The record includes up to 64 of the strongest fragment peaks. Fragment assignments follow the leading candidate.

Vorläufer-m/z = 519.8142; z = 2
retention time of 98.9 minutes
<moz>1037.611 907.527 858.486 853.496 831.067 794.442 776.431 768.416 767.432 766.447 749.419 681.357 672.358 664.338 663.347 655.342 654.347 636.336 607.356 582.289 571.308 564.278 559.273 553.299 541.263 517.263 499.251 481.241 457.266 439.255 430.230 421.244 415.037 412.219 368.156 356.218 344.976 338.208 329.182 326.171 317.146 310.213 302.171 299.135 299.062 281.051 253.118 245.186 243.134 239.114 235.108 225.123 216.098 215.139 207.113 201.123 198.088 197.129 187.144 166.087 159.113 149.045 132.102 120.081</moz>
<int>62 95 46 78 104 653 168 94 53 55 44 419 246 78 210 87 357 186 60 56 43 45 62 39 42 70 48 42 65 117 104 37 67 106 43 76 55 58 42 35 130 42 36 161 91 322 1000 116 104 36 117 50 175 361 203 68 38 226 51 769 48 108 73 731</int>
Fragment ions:
132.102: y1
239.114: b2
245.186: y2
368.156: b3
481.241: b4
564.278: b5-H2O
582.289: b5
663.347: b6-H2O
681.357: b6
766.447: a7
776.431: b7-H2O
794.442: b7
907.527: b8
Ranked matches:
  THEITVLII [99%]
Modified residues: none
Precursor mass error: +1.7 ppm
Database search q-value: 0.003
Protein: Mitotic checkpoint serine/threonine-protein kinase BUB1 beta (BUB1B, O60566)
Position in protein: 855-863
Order not shown by the fragments: T1-H2

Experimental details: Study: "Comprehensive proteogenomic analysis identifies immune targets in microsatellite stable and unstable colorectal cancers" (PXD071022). The sample was sourced from Homo sapiens. Sample conditions: material: primary tumor tissue (colon); clinical group: colorectal adenocarcinoma; extract: HLA class I peptides (W6/32 immunoprecipitation). No protease was added before measurement. The mass spectrometer was Orbitrap Ascend.